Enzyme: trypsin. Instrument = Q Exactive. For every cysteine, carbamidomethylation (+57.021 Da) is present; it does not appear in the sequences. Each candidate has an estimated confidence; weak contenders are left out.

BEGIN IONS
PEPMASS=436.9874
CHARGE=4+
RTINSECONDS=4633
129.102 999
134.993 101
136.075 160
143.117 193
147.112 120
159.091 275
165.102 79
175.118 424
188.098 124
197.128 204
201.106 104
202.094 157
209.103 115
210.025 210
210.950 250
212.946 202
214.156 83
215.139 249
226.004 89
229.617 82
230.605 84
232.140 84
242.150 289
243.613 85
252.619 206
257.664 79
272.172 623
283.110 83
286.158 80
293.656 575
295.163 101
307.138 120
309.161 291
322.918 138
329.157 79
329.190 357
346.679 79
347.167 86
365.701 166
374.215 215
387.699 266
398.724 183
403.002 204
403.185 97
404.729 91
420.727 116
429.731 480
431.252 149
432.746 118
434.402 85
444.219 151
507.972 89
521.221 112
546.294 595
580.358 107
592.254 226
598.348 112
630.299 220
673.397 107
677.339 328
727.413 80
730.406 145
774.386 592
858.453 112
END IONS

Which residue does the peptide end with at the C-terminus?
Arginine, symbol R.

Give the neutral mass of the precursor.
1743.920 Da, which is the difference m/z − 1.00728 multiplied by 4.

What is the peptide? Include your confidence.
1. HAGHTLLQIPMGGKER (confidence 99%)

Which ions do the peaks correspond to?
175.118,y1+
202.094,b4++
209.103,b2+
243.613,b5-H2O++
252.619,b5++
309.161,b6++
365.701,b7++
387.699,y7++
403.185,b4+
420.727,b8-H2O++
429.731,b8++
546.294,y5+
677.339,y6+
730.406,b7+
774.386,y7+
858.453,b8+

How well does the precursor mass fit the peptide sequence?
Calc. m/z 436.9873, error +0.1 ppm.

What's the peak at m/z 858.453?
Peak m/z 858.453 -> b8+: the first 8 residues (HAGHTLLQ), charge 1+.

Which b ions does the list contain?
b2, b4, b5, b6, b7 and b8.

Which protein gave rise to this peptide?
Nitric oxide-associated protein 1 (NOA1, Q8NC60, Homo sapiens), residues 581 to 596.